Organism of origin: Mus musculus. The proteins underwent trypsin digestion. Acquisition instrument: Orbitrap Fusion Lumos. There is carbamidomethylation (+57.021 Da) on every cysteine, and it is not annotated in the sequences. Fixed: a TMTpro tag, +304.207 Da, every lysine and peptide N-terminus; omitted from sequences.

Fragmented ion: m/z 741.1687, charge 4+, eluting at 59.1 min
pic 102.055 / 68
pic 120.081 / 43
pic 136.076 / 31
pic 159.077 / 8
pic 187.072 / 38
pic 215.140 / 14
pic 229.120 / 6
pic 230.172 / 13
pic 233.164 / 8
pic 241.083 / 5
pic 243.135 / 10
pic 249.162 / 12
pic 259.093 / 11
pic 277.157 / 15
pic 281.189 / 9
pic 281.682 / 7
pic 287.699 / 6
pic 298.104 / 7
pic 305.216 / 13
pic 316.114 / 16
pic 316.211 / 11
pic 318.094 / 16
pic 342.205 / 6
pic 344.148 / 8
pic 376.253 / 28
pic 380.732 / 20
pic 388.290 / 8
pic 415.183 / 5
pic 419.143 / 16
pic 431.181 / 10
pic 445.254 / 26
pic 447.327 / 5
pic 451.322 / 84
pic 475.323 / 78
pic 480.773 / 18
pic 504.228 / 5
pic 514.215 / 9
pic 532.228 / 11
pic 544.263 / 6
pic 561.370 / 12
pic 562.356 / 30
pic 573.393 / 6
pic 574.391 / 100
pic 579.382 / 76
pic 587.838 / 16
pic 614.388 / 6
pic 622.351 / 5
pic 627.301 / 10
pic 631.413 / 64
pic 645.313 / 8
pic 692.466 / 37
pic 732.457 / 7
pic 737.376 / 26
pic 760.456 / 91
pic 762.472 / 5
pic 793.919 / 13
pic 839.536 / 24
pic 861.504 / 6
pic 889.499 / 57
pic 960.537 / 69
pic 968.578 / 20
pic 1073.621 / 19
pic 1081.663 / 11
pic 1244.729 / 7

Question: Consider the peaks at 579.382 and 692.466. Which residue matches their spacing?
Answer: That is a gap of 113.084, so it matches leucine or isoleucine (L/I) (residue mass 113.084).

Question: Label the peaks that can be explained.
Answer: y(1) (451.322), y(2) (579.382), y(3) (692.466), y(4) (839.536), y(5) (968.578), y(6) (1081.663), y(7) (1244.729), b(1) (376.253), b(2) (475.323), b(3) (574.391), b(4) (631.413), b(5) (760.456), b(6) (889.499), b(7) (960.537), b(8) (1073.621), y(2)-H2O (561.370), y(2)-NH3 (562.356), y(2)-NH3(2+) (281.682), a(2) (447.327), a(5) (732.457), a(6) (861.504), int. GE-CO (159.077), int. GE (187.072), int. LT (215.140), int. DL (229.120), int. EE-H2O (241.083), int. LE (243.135), int. LY-CO (249.162), int. EE (259.093), int. LY (277.157), int. GEE-H2O (298.104), int. GEE (316.114), int. SDD (318.094), int. DLL (342.205), int. DDL (344.148), int. VGEE (415.183), int. TSDD (419.143), int. SDDL (431.181), imm. E (102.055), imm. F (120.081), imm. Y (136.076), tag ion (305.216)

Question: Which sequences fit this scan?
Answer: AVVGEEALTSDDLLYLEFLQK
Match probability: 0.99

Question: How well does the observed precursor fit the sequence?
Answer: From the calculated m/z, 741.1634, an error of +7.2 ppm follows.